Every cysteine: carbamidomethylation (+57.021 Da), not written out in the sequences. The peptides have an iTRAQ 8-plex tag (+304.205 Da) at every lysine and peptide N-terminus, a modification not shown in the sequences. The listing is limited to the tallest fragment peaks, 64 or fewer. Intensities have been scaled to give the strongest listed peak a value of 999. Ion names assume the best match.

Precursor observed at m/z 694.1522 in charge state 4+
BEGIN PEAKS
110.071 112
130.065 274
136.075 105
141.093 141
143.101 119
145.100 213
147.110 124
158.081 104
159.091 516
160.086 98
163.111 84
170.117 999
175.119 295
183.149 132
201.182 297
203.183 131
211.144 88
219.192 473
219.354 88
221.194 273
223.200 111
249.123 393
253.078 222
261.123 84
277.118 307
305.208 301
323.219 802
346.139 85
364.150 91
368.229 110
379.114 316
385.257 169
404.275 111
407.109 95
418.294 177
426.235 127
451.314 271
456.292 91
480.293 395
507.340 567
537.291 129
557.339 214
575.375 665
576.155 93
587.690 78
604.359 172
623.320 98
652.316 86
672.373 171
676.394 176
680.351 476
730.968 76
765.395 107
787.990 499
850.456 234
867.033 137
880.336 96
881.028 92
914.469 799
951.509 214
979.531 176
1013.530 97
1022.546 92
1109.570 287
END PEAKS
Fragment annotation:
159.091	imm(W)
175.119	y1
368.229	y3-NH3
385.257	y3
418.294	b1
426.235	internal-PTIN
456.292	y4
557.339	y5
575.375	b5++
604.359	b3
672.373	y6
730.968	b8++
787.990	b9++
881.028	b10++
914.469	y9
1013.530	y10
Leading candidate: LADIKPTINWVGGQDTAPLR
Assignment confidence: firm
Mods: only the fixed ones
Formula: C111[13C]14H205N33[15N]2O35
Calculated monoisotopic mass: 2772.5748 Da
Mass error: +1.8 ppm
Share of listed intensity explained: 29%
Source protein: Fibronectin type-III domain-containing protein (C7M84_009145, A0A3R7PHX2)
Species: Penaeus vannamei
Precursor neutral mass: 2772.580 Da
Cleavage: one end was not made by the enzyme

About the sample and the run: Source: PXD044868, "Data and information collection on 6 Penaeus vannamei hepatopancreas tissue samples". Sample organism: Penaeus vannamei. Conditions of this sample: material: hepatopancreas; treatment: white spot syndrome virus infection; time: 12 h post infection. Protein digestion was performed with trypsin. The peptides were measured on Q Exactive HF.